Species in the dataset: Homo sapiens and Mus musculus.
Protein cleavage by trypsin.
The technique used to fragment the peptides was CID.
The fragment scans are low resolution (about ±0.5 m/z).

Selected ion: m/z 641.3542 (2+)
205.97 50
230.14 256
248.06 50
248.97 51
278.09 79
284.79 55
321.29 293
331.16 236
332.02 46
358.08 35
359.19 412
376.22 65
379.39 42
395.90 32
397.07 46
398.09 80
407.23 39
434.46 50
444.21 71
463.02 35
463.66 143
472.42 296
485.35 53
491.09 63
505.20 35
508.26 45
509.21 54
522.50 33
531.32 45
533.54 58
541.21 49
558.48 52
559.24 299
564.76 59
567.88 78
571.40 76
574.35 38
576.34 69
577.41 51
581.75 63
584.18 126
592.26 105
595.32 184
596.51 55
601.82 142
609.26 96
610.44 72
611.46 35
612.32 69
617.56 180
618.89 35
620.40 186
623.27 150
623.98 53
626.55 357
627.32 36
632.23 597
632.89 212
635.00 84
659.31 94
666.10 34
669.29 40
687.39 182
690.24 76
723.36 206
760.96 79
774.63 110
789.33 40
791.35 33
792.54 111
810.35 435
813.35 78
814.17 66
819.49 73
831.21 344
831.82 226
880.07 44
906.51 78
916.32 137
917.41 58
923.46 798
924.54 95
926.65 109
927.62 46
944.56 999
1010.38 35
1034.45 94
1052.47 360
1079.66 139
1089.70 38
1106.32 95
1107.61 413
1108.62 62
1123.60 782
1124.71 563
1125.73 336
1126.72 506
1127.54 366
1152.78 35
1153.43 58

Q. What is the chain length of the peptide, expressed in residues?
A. 9 residues.

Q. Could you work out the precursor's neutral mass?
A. Computed: 1280.694 Da. Method: (m/z − 1.00728) × 2.

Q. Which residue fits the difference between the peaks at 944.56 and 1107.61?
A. The distance between the peaks is 163.05, which fits the residue mass of tyrosine (Y), 163.06.

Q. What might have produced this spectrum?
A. (+229.16)-ELSQSGLYR
P(correct): 99%

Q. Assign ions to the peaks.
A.
944.56,b7
923.46,y8
632.23,precursor-H2O++
810.35,y7
1107.61,b8
359.19,b1
559.24,b3
472.42,b2
331.16,a1
723.36,y6
595.32,y5
687.39,b4
924.54,y8 iso1
813.35,b6-H2O
906.51,y8-NH3
444.21,a2
1108.62,b8 iso1
596.51,y5 iso1
541.21,b3-H2O
531.32,a3
508.26,y4
669.29,b4-H2O

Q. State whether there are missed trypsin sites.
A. No.

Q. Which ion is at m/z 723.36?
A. Peak m/z 723.36 -> y6: the last 6 residues (QSGLYR), charge 1+.

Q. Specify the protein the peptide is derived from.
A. LIM and senescent cell antigen-like-containing domain protein (Lims1, A0A5F8MPJ3, Mus musculus), residues 8 to 16.